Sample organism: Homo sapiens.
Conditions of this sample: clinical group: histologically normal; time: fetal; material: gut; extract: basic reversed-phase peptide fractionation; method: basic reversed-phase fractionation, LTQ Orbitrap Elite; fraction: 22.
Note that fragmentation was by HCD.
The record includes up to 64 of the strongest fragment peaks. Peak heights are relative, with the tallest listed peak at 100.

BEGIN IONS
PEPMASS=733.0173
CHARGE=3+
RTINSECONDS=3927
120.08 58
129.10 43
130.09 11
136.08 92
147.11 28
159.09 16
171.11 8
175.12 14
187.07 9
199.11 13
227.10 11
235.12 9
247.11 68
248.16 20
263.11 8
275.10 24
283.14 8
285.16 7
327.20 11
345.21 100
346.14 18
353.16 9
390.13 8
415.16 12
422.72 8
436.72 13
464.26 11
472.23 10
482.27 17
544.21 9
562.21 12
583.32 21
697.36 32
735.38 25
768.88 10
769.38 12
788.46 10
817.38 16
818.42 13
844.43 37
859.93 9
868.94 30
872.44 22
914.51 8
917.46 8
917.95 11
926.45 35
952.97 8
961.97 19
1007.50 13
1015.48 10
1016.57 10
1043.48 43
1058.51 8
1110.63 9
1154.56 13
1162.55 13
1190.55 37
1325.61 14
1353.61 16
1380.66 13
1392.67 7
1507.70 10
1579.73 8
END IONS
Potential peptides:
- (-17.03)-QYADTVRPEFYFNTHPTK 0.99
Monoisotopic mass: 2196.0276 Da | Error: +1.1 ppm | Share of listed intensity explained: 83% | Bond coverage: 15 of 17 | Protein match: Collagen alpha-3(VI) chain (COL6A3, P12111) | Organism: Homo sapiens | Order taken from the database: Q1-Y2, P8-E9
Identified fragments: y3+ (345.21), immonium Y (136.08), a2+ (247.11), immonium F (120.08), b9+ (1043.48), y1-H2O+ (129.10), y7+ (844.43), b10+ (1190.55), y15++ (926.45), y6+ (697.36), y14++ (868.94), y1+ (147.11), b2+ (275.10), y5+ (583.32), y2+ (248.16), y16++ (961.97), b3+ (346.14), y4+ (482.27), b7+ (817.38), b11+ (1353.61), a11+ (1325.61), y13++ (818.42), y8+ (1007.50), a10+ (1162.55), y9+ (1154.56), int. PT (199.11), y11+ (1380.66), y12++ isotope (769.38), b5+ (562.21), int. PE (227.10), y1-NH3+ (130.09), y15-NH3++ (917.95), y3-H2O+ (327.20), y4-H2O+ (464.26), y12++ (768.88), a9+ (1015.48), int. AD (187.07), y14-H2O++ (859.93), int. HP (235.12), b5-H2O+ (544.21), int. NTH (353.16), y16-H2O++ (952.97), y7++ (422.72), y15-H2O++ (917.46), int. PT-CO (171.11)